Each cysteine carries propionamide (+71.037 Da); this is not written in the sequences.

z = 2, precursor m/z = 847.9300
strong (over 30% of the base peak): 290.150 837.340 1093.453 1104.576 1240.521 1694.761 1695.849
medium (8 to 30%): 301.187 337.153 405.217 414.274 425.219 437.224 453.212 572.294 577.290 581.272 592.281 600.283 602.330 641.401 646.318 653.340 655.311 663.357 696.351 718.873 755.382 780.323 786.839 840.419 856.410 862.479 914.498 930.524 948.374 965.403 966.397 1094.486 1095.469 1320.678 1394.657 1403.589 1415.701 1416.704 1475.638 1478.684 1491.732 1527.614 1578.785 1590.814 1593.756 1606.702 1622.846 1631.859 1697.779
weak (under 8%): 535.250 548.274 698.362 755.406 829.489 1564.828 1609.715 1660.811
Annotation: y3 +PGK 301.19; y4 +L 414.27; y6 +VQ 641.40; y8 +ST 829.49; y9 +T 930.52; y10 +C 1104.58; y11(2+) +V 602.33; b13 1394.66; b14 +P 1491.73; y14-H2O 1416.70
Likeliest peptide: M(+15.99)LSSGVCTSTVQLPGK (99%)
Modifications: oxidation on M1
Backbone bonds with an ion: 8 of 15
From protein: Retinol dehydrogenase 11 (RDH11, Q8TC12)
Order taken from the database: M1-G5, S9-T10, V11-Q12, G15-K16
Probably mixed in: FAAYFQQGDMESNGK, 2+, precursor 846.88. Ions: b3 290.15; b4 453.21; b5 600.28; y7 780.32; y8 837.34; y9 965.40; y12 1403.59

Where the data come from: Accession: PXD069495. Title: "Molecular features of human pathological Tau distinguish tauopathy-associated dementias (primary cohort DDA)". Taxonomy: Homo sapiens. Sample conditions: material: cerebral cortex; clinical group: chronic traumatic encephalopathy; extract: sarkosyl-insoluble fraction. Digestion of the proteins employed trypsin. Instrument: timsTOF Pro.